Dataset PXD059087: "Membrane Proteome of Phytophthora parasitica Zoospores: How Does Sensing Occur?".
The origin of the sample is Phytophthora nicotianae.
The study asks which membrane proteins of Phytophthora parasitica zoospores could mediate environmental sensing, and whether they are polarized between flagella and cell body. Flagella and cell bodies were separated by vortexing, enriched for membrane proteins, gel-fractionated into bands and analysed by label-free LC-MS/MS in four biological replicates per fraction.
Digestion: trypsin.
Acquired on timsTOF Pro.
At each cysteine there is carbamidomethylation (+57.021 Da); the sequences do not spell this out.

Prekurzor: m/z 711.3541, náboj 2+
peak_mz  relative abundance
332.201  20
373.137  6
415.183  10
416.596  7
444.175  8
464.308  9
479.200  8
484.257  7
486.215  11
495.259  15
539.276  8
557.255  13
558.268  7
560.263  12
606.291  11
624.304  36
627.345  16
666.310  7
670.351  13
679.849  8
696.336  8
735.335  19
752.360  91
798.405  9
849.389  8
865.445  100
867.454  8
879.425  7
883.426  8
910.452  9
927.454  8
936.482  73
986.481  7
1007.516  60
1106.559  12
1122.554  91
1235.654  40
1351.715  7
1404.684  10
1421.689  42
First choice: DALDAALQEYANK
Conf.: 99%
Precursor error: +7.2 ppm | Intensity explained: 71% | Measured neutral mass: 1420.694 Da | Order not shown by the fragments: D1-L3, Y10-K13
Peak annotations:
* 865.45 = y7
* 1122.55 = y10
* 752.36 = y6
* 936.48 = y8
* 1007.52 = y9
* 1421.69 = parent
* 624.30 = y5
* 735.34 = y6-NH3
* 495.26 = y4
* 557.26 = b6
* 670.35 = b7
* 486.22 = b5
* 606.29 = y5-H2O
* 415.18 = b4
* 798.41 = b8
* 927.45 = b9